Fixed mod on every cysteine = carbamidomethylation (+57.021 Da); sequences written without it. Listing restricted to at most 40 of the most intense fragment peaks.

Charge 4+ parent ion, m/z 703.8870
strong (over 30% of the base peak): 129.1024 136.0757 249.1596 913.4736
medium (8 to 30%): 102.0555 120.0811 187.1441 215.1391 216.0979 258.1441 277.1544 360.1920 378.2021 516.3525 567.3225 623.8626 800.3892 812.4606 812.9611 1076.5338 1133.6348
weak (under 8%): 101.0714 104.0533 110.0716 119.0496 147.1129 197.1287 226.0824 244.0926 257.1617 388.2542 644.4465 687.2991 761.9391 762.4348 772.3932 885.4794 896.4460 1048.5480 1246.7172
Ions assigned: 101.0714: immonium Q, 102.0555: immonium E, 129.1024: y1-H2O, 136.0757: immonium Y, 147.1129: y1, 187.1441: TL-CO internal, 197.1287: TL-H2O internal, 215.1391: TL internal, 216.0979: a2, 226.0824: b2-H2O, 244.0926: b2, 249.1596: IY-CO internal, 257.1617: y2-H2O, 258.1441: y2-NH3, 277.1544: IY internal, 360.1920: YIT-H2O internal, 378.2021: YIT internal, 388.2542: y3, 516.3525: y4, 567.3225: y9(2+), 623.8626: y10(2+), 644.4465: y5, 687.2991: b6, 761.9391: y12(2+), 762.4348: y12(2+) 13C, 772.3932: a7, 800.3892: b7, 812.4606: y13(2+), 812.9611: y13(2+) 13C, 885.4794: a8, 896.4460: b8-NH3, 913.4736: b8, 1048.5480: a9, 1076.5338: b9, 1133.6348: y9, 1246.7172: y10
ID: NEADRTLIYITLYISECLKKLQK 0.99
Modified residues: only the fixed ones
Chemical formula: C126H210N32O38S
Theoretical neutral mass: 2811.5205 Da
Error: -0.6 ppm
Protein match: Actin-related protein 2/3 complex subunit 3 (ARPC3, O15145)
Species: Homo sapiens
Precursor neutral mass: 2811.519 Da
Order not fixed by the main ion series: N1-E2, A3-T6, L12-Y13, S15-L18, L21-Q22

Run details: Material from Homo sapiens was analysed. Experimental condition: material: peripheral blood mononuclear cells; treatment: inflammatory stimulation plus dexamethasone; extract: nuclear proteins; method: Q Exactive LC-MS/MS. The protein sample was treated with trypsin for digestion. Peptide fragmentation: HCD.